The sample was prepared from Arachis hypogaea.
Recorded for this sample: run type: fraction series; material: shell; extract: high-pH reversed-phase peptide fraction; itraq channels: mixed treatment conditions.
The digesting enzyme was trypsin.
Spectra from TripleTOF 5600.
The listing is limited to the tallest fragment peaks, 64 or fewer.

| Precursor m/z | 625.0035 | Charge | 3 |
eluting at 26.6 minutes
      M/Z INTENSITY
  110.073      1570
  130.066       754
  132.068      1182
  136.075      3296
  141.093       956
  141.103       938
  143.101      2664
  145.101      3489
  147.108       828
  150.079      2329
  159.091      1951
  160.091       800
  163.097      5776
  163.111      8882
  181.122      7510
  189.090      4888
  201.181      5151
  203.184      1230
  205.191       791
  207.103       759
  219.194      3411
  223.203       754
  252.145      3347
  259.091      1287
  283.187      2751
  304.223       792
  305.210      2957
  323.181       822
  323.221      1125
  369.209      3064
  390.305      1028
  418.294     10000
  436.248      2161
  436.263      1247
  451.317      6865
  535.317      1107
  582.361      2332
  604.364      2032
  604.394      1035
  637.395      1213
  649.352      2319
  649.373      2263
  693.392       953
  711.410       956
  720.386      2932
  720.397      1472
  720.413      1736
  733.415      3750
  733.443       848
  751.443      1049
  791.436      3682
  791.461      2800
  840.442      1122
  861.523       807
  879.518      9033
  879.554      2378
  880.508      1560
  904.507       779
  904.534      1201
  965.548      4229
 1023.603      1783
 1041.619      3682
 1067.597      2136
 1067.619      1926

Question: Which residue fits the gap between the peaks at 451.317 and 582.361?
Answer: The peaks are 131.044 apart, matching methionine (M) with residue mass 131.040.

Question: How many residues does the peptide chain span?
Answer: The peptide has 11 residues.

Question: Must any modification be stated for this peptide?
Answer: Yes, specifically an iTRAQ 8-plex tag on the N-terminus and an iTRAQ 8-plex tag on K11.

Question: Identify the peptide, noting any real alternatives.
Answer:
1) [+304.2054]-MVNAALEEEMK[+304.2054]: very strong

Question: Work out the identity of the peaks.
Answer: 305.210 tag ion; 436.248 b1; 451.317 y1; 535.317 b2; 582.361 y2; 649.373 b3; 693.392 y3-H2O; 711.410 y3; 720.397 b4; 791.436 b5; 840.442 y4; 904.534 b6